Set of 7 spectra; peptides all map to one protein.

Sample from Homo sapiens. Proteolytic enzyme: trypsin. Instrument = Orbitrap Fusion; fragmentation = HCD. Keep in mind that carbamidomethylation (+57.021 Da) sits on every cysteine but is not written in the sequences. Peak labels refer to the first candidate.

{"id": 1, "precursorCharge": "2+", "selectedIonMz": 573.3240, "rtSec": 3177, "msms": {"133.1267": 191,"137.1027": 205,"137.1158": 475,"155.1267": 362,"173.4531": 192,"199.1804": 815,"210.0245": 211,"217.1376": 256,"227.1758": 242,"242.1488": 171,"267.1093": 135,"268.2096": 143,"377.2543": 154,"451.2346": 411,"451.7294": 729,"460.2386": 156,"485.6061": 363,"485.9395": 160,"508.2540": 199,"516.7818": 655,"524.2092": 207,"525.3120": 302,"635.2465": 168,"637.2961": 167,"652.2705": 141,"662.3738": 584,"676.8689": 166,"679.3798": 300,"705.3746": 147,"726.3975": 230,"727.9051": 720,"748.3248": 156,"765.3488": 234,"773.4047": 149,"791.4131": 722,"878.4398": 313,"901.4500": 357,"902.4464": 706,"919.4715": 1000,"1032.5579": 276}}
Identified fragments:
- y1, 155.1267
- y2, 268.2096
- y4, 525.3120
- y5, 662.3738
- y6, 791.4131
- y7, 919.4715
- y7^2, 460.2386
- y8, 1032.5579
- y8^2, 516.7818
- b2, 227.1758
- b7, 878.4398
- y1-H2O, 137.1158
- y6-H2O, 773.4047
- y7-H2O, 901.4500
- y7-NH3, 902.4464
- y7-H2O^2, 451.2346
- y7-NH3^2, 451.7294
- a2, 199.1804
- int(LQ), 242.1488
- int(EH), 267.1093
- int(LQEH), 508.2540
- int(QEHE), 524.2092
Proposed peptides:
1. ILQEHEQIK(+8)	very high

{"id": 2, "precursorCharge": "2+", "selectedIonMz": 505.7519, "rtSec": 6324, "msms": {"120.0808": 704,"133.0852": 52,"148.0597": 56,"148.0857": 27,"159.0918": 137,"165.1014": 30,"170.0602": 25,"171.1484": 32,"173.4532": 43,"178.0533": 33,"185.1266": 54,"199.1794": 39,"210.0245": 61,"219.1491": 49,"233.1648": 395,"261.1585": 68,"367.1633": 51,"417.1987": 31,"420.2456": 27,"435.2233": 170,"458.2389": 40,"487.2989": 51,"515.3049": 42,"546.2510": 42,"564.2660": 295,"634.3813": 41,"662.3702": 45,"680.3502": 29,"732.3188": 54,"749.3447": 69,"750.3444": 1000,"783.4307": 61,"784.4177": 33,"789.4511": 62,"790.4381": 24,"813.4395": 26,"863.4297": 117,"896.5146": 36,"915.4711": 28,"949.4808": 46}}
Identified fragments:
- y1, 185.1266
- y3, 435.2233
- y4, 564.2660
- y5, 750.3444
- y6, 863.4297
- b2, 261.1585
- y4-H2O, 546.2510
- y5-NH3^2, 367.1633
- a2, 233.1648
- imm. F, 120.0808
- imm. W, 159.0918
Proposed peptides:
1. FLWESYR(+10)	very high

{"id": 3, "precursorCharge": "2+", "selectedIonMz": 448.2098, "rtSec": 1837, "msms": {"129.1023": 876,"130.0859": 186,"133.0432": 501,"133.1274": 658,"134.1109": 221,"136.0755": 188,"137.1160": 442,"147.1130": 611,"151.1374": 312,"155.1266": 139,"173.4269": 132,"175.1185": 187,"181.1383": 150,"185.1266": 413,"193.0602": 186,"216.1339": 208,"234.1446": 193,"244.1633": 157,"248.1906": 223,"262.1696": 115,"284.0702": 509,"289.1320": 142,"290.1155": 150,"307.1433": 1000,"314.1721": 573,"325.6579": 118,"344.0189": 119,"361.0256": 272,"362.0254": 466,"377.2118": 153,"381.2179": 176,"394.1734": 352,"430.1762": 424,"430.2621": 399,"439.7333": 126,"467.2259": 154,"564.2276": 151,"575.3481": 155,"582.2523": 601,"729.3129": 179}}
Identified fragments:
- y1, 185.1266
- y2, 314.1721
- y7, 729.3129
- b5, 467.2259
- b6, 582.2523
Proposed peptides:
1. R(+10)GGADDER(+10)	very high

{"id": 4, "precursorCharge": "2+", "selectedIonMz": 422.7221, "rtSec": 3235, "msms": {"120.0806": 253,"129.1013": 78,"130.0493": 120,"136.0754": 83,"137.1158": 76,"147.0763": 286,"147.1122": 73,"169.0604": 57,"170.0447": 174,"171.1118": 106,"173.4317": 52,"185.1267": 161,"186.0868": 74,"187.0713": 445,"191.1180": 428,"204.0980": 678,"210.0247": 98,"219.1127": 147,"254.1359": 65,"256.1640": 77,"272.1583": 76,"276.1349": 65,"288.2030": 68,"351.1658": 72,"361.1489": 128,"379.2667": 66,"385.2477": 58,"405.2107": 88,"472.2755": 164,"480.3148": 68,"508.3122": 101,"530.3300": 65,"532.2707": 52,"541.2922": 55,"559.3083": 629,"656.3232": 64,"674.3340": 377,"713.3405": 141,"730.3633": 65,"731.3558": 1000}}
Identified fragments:
- y1, 185.1267
- y2, 272.1583
- y3, 385.2477
- y4, 472.2755
- y5, 559.3083
- y6, 674.3340
- y7, 731.3558
- b2, 171.1118
- y5-H2O, 541.2922
- y6-H2O, 656.3232
- y7-H2O, 713.3405
Proposed peptides:
1. LGDSSLSR(+10)	very high

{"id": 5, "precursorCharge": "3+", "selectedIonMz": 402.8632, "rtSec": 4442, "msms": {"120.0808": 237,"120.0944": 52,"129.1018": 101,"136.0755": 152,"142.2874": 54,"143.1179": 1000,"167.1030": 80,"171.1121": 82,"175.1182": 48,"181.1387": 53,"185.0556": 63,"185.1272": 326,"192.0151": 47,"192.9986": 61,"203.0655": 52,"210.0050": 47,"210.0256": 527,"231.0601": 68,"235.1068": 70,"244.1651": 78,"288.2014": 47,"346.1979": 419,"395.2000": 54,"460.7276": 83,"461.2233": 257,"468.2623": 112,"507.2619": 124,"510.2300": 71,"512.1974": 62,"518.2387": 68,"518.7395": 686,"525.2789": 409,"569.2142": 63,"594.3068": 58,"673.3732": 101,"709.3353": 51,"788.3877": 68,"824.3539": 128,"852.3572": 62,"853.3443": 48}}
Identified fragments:
- y1, 185.1272
- y3, 468.2623
- y4, 525.2789
- y5^2, 346.1979
- y7^2, 461.2233
- y8^2, 518.7395
- b2, 171.1121
- y6-NH3^2, 395.2000
- y8-NH3^2, 510.2300
- a2, 143.1179
- int(DD-CO), 203.0655
- int(DD), 231.0601
- int(DDDR(+10)), 512.1974
Proposed peptides:
1. GLDDDR(+10)GPWR(+10)	very high

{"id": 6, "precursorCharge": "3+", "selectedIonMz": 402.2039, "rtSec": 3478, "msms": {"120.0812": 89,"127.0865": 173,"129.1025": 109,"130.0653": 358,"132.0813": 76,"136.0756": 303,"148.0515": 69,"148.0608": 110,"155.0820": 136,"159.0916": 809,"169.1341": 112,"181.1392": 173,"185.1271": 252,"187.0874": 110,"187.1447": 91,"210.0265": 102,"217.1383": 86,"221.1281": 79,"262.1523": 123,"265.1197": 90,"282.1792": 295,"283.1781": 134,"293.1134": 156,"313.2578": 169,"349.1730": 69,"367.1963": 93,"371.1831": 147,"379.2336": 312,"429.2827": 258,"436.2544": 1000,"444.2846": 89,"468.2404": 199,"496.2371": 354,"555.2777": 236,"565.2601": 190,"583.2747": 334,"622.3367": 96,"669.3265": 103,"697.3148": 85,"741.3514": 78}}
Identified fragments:
- y1, 185.1271
- y2, 282.1792
- y3, 379.2336
- y4, 436.2544
- y5, 622.3367
- b3, 367.1963
- b4, 496.2371
- b5, 583.2747
- b2-NH3, 221.1281
- b5-H2O, 565.2601
- a4, 468.2404
- a5, 555.2777
- int(GP-CO), 127.0865
- int(GP), 155.0820
- imm. W, 159.0916
Proposed peptides:
1. AR(+10)EESWGPPR(+10)	very high

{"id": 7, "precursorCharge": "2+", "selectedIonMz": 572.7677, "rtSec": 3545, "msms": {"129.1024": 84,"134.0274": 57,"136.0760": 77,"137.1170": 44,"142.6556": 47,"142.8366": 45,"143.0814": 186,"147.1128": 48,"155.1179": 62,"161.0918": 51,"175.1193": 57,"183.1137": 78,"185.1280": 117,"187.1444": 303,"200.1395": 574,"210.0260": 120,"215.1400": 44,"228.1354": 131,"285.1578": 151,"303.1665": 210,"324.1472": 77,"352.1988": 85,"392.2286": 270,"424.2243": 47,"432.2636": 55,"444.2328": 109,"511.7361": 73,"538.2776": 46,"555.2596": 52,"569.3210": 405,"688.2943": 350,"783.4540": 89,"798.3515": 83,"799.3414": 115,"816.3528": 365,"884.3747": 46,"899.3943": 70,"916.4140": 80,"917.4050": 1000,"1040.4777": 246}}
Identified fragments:
- y1, 185.1280
- y3, 444.2328
- y5, 688.2943
- y6, 816.3528
- y7, 917.4050
- b2, 228.1354
- y4-H2O, 555.2596
- y6-H2O, 798.3515
- y6-NH3, 799.3414
- y7-H2O, 899.3943
- a2, 200.1395
- int(LT-CO), 187.1444
- int(LT), 215.1400
Proposed peptides:
1. NLTQDEMQR(+10)	very high

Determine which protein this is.
Eukaryotic translation initiation factor 3 subunit A (EIF3A, Q14152).

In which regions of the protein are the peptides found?
FLWESYR (152-158), NLTQDEMQR (309-317), ILQEHEQIK (624-632), LGDSSLSR (878-885), RGGADDER (1050-1057), GLDDDRGPWR (1112-1121), AREESWGPPR (1184-1193).

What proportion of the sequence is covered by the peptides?
4% coverage, from 61 of 1382 residues.